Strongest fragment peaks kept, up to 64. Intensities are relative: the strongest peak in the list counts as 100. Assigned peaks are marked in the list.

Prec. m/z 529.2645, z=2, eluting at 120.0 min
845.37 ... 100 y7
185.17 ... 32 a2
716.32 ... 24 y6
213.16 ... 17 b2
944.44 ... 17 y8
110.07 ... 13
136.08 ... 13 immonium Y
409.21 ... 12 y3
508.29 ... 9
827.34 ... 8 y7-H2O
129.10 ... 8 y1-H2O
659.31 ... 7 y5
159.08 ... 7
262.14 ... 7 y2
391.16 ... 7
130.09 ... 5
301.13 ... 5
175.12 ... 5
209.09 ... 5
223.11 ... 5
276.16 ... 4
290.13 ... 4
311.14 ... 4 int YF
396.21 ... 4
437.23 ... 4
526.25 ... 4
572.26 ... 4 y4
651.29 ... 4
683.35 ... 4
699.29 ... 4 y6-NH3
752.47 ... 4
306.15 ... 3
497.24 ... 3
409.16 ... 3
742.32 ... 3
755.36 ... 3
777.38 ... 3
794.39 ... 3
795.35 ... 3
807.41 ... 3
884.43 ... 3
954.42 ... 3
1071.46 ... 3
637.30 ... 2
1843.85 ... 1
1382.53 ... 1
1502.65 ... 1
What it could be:
1. LVEGSYFDK - confident
Bonds covered: 7 of 8
Order not fixed by the main ion series: D8-K9

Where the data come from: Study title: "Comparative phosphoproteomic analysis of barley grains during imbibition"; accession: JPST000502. The study asks how after-ripening, which reduces grain dormancy, changes phosphosignaling in barley embryos during water imbibition. Freshly harvested and after-ripened half-grains were imbibed for 0, 1, 3 and 10 h, and the phosphoproteomes of the dissected embryos were compared. Recorded for this sample: organism: Hordeum vulgare; strain: Golden Promise; material: embryo; extract: phosphopeptide enrichment (HAMMOC, titania). The proteins underwent trypsin digestion. Tandem mass spectra were obtained on TripleTOF 5600.